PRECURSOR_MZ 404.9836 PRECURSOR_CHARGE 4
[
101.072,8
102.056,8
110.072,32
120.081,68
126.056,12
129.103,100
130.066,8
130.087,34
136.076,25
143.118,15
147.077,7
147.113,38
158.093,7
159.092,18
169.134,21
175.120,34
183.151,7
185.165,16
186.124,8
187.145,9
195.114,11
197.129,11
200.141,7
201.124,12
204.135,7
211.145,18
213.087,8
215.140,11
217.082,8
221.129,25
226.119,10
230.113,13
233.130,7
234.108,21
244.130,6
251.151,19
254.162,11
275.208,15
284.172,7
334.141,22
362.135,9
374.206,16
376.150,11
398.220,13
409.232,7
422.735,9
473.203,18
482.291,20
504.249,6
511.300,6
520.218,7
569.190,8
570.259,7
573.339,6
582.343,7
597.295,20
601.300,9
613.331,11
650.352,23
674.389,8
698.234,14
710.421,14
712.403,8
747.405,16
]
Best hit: LKVFEGVPPPYDKK (prob. 90%)
Modifications: none | Elemental formula: C78H121N17O20 | Monoisotopic mass: 1615.8974 Da | Precursor error: +4.9 ppm | Precursor neutral mass: 1615.905 Da | Order not shown by the fragments: L1-G6, P10-D12
Assignments: y1-H2O (129.103) | F immonium (120.081) | y1 (147.113) | y1-NH3 (130.087) | Y immonium (136.076) | y5 (650.352) | int FEG (334.141) | int PPYD (473.203) | y6 (747.405) | y6(2+) (374.206) | y2 (275.208) | int PYD (376.150) | int PPYDK (601.300) | y7(2+) (422.735) | b6 (674.389) | E immonium (102.056) | int PPPYD (570.259) | int PYDK (504.249)

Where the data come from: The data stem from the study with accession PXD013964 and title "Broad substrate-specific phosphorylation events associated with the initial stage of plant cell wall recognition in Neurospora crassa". Species: Neurospora crassa. Experimental condition: strain: FGSC 2489; genotype: wild type; medium: Vogel's salts, pre-grown on 2% sucrose; treatment: cellobiose; dose: 0.5%; time: 2 minute. Cleaved with trypsin. These spectra were measured on Q Exactive.